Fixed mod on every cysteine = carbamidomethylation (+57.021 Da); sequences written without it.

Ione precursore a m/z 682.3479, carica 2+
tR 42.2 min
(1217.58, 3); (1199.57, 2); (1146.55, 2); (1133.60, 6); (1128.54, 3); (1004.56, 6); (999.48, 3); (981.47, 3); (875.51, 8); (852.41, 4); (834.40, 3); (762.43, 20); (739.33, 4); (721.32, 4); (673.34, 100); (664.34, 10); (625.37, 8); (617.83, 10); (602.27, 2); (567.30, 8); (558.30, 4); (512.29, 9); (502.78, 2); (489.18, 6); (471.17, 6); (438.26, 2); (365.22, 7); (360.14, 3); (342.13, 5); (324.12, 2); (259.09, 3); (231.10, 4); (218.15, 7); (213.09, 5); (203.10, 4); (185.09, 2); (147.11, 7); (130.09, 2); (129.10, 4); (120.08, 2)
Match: ETEEIHLFFAK (very strong)
Chemical formula: C64H94N14O19
Calculated mass: 1362.6820 Da
Precursor error: -0.5 ppm
Measured neutral mass: 1362.681 Da
Order not fixed by the main ion series: none
What each peak is: 673.34: p-H2O^2, 762.43: y6, 617.83: y10^2, 512.29: y4, 567.30: y9^2, 625.37: y5, 875.51: y7, 218.15: y2, 147.11: y1, 365.22: y3, 1133.60: y9, 489.18: b4, 1004.56: y8, 471.17: b4-H2O, 342.13: b3-H2O, 213.09: b2-H2O, 231.10: b2, 558.30: y9-H2O^2, 129.10: y1-H2O, 852.41: b7, 721.32: b6-H2O, 739.33: b6, 203.10: a2, 259.09: internal EE, 999.48: b8, 834.40: b7-H2O, 981.47: b8-H2O, 1217.58: b10, 360.14: b3, 1128.54: b9-H2O, 130.09: y1-NH3, 1146.55: b9, 1199.57: b10-H2O, 502.78: y8^2, 438.26: y7^2, 602.27: b5, 120.08: immonium F

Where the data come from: The sample: run type: standard. The data were collected using HCD fragmentation. Material: synthetic peptides.